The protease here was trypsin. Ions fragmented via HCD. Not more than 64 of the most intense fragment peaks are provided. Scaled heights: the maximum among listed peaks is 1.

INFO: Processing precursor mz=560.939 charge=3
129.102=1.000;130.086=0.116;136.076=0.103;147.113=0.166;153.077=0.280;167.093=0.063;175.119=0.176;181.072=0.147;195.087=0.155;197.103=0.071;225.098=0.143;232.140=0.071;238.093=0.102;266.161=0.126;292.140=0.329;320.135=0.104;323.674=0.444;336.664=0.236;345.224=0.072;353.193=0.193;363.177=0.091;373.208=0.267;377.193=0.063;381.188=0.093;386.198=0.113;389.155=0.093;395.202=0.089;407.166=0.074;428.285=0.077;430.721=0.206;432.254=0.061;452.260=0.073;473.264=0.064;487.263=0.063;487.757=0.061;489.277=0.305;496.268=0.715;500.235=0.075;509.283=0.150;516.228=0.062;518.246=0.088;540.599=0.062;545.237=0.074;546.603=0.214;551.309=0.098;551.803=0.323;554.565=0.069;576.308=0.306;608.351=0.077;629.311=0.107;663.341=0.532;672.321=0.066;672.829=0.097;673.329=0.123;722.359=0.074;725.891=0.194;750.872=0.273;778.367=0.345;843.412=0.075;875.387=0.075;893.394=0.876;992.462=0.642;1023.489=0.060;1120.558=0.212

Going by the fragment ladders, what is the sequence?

Neutral precursor mass: 1679.795 Da, from m/z 560.939 at charge 3+.

y ladder as read from the C-terminus, with water plus a proton (19.018) as the base:
y1 175.119: +156.101 = R
y2 232.140: +57.021 = G
y3 345.224: +113.084 = L/I
y4 432.254: +87.030 = S
y5 489.277: +57.023 = G
y6 576.308: +87.031 = S
y7 663.341: +87.033 = S
y8 778.367: +115.026 = D
y9 893.394: +115.027 = D
y10 992.462: +99.068 = V
y11 1120.558: +128.096 = K
End of the y ladder to MH+: 560.24 = a gap, left open

b series, read from the N-terminus, starting from a proton (1.007):
b1 181.072: +180.065 = H with the terminal +43.01
b2 238.093: +57.021 = G

From b 238.093, y 1120.558 and the neutral mass: 323.16 = a gap, left open

These singly charged ions give only part of the sequence: (+43.01)-HG<gap 323.16>KVDDSSGSLGR. Mass does not tell L from I, so L stands for either.

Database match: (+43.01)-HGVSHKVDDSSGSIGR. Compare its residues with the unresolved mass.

323.16: VSH, 323.159 by calculation
Calculated mass 1679.798 Da; observed 1679.795 Da.

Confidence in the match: 99%
Fragment assignments: 153.077: a(1), 175.119: y(1), 181.072: b(1), 197.103: internal SH-CO, 225.098: internal SH, 232.140: y(2), 238.093: b(2), 266.161: internal HK, 336.664: b(6)-NH3^2+, 345.224: y(3), 353.193: internal SHK, 381.188: internal GVSH, 386.198: b(7)-NH3^2+, 432.254: y(4), 452.260: internal VSHK, 489.277: y(5), 576.308: y(6), 629.311: y(12)^2+, 663.341: y(7), 672.321: b(6)-NH3, 672.829: y(13)^2+, 673.329: y(13)^2+ iso1, 722.359: y(14)^2+, 750.872: y(15)^2+, 778.367: y(8), 875.387: y(9)-H2O, 893.394: y(9), 992.462: y(10), 1120.558: y(11)